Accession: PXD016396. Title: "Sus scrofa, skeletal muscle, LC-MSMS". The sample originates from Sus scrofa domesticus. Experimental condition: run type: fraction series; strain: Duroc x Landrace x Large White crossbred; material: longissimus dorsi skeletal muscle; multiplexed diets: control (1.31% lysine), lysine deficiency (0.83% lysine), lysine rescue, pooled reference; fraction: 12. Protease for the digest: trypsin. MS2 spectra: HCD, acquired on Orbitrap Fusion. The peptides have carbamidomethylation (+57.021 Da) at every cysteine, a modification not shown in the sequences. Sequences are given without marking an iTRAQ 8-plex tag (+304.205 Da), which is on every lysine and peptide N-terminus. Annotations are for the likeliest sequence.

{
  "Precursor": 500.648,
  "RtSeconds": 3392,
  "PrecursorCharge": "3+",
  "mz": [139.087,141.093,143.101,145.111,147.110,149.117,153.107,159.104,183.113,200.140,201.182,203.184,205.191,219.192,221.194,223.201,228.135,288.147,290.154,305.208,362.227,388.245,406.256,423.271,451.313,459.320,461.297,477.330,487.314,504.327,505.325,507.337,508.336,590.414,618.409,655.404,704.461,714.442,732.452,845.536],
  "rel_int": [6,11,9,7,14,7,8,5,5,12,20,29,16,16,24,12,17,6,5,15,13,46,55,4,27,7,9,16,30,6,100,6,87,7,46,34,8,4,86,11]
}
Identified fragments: 451.313 (y1+), 508.336 (y2+), 655.404 (y3+), 406.256 (b1+), 505.325 (b2+), 618.409 (b3+), 732.452 (b4+), 845.536 (b5+), 487.314 (b2-H2O+), 714.442 (b4-H2O+), 477.330 (a2+), 590.414 (a3+), 704.461 (a4+), 200.140 (IN-CO internal), 228.135 (IN internal), 305.208 (cleaved tag)
Shortlist: {"TVINLFGK": "99%"}
Modified residues: only the fixed ones
Calculated mass: 1498.9333 Da
Matched intensity: 66%
Bond coverage: 7 of 7
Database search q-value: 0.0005
Order taken from the database: none